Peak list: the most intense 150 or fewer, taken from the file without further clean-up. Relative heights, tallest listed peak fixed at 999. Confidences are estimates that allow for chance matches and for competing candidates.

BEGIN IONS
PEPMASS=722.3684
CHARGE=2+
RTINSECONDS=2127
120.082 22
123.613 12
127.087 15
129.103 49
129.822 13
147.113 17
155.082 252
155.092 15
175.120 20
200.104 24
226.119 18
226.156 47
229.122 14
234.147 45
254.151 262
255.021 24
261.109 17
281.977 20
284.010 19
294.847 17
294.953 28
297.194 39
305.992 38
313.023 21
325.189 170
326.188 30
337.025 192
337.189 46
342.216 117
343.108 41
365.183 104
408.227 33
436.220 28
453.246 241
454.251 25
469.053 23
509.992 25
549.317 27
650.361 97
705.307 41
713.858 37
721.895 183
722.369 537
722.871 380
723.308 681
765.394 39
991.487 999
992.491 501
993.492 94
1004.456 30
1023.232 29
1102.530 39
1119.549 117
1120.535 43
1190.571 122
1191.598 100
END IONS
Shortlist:
1. PGVAQPEDTVQFR | fairly confident
Chemical formula: C63H98N18O21 | Theoretical neutral mass: 1442.7154 Da | Error: +4.7 ppm | Explained intensity: 65% | Bond coverage: 8 of 12 | Neutral mass: 1442.722 Da | Residues whose order the peaks leave open: P1-G2, P6-E7, V10-F12
Peaks accounted for: y8 (991.487) | parent++ (722.369) | y8 M+1 (992.491) | parent++ M+1 (722.871) | b3 (254.151) | b2 (155.082) | b5 (453.246) | b4 (325.189) | y9 (1119.549) | y5 (650.361) | y8 M+2 (993.492) | a3 (226.156) | a4 (297.194) | y9-NH3 (1102.530) | y6 (765.394) | parent-NH3++ (713.858) | b5-NH3 (436.220) | y4 (549.317) | b5 M+1 (454.251) | internal AQ (200.104) | F immonium (120.082) | y1 (175.120) | internal QP (226.119) | a2 (127.087)

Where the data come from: Taxonomy: Homo sapiens. Fragmentation mode: HCD.